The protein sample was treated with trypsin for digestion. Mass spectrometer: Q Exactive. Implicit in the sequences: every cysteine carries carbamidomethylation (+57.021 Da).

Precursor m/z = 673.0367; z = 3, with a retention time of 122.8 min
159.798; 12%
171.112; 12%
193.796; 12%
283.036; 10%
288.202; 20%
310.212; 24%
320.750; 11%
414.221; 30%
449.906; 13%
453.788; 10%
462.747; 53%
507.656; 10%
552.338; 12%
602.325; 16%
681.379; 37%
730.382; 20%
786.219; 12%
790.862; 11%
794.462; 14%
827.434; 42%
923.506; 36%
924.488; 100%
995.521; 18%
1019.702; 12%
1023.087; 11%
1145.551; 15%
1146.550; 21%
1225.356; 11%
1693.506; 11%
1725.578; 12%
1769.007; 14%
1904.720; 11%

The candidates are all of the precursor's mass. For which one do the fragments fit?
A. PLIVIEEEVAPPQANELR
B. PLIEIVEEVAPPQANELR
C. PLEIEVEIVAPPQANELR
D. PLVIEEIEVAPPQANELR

(D)

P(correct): 0.99
Peak annotations: y2 at 288.202, y5 at 602.325, y6 at 730.382, y7 at 827.434, y7²⁺ at 414.221, y8 at 924.488, y8²⁺ at 462.747, y9 at 995.521, b3 at 310.212, b5 at 552.338, b6 at 681.379, b7 at 794.462, b8 at 923.506, internal-VA at 171.112